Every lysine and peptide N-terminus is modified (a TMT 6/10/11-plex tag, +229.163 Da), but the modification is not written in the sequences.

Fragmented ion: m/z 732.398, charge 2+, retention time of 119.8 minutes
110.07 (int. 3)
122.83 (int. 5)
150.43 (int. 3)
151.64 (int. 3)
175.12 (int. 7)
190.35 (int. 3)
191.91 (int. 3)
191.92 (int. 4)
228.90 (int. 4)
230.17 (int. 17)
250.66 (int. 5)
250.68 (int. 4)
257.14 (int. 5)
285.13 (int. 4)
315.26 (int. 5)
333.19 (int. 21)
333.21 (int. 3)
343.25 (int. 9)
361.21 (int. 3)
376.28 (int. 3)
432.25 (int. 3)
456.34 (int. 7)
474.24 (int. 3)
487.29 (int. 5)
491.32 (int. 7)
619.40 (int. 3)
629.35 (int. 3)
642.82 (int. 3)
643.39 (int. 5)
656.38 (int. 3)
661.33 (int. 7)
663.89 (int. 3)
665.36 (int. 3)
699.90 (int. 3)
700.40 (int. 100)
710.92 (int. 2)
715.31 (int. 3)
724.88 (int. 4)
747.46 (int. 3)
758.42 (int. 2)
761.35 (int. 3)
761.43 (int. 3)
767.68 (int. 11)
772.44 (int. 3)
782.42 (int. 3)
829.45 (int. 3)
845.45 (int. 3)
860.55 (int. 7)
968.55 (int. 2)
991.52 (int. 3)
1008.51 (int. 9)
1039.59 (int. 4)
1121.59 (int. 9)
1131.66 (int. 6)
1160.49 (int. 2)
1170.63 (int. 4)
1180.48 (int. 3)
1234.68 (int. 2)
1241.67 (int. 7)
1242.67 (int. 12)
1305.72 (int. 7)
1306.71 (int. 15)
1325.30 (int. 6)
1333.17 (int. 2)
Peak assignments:
175.12 y1
643.39 y6
772.44 y7
361.21 b1
432.25 b2
991.52 b7
968.55 y9-CH4SO
1039.59 y10-CH4SO
333.21 a1
700.40 precursor-CH4SO^2
230.17 intact tag
Hits:
* MAM[+15.9949]LEAVINAR | 0.90
Mods: oxidation on M3
Monoisotopic mass: 1462.7839 Da
Matched intensity: 36%
Measured neutral mass: 1462.781 Da

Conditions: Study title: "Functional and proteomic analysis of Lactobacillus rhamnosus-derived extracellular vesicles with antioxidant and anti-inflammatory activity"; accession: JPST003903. The sample under study is from Lacticaseibacillus rhamnosus. Sample conditions: strain: BS-Pro-8 (KCTC 15876BP); material: bacterial vesicles (extracellular vesicles and cell-derived vesicles, pooled); method: TMT 6-plex, nano-LC C18, Orbitrap Exploris 480; tmt channels: extracellular vesicles and cell-derived vesicles. Digest: trypsin. Acquired with HCD fragmentation.